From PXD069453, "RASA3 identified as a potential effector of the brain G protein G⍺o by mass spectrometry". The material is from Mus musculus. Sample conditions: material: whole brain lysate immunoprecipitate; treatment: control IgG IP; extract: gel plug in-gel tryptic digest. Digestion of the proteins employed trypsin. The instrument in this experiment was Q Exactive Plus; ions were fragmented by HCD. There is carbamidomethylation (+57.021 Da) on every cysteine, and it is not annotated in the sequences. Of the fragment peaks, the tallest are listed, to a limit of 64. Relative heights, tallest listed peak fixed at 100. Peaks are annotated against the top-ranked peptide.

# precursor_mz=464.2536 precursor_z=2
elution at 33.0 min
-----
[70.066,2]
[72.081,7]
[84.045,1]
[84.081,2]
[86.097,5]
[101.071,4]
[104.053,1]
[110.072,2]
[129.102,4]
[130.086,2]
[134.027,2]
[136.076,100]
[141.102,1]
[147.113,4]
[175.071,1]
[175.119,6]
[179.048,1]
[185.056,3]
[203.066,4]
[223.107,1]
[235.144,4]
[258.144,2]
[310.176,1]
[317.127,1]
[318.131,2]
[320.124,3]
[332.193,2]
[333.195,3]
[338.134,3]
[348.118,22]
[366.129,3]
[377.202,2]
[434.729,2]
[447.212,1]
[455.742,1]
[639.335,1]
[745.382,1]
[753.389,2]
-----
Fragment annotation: no assignments
Sequence: none found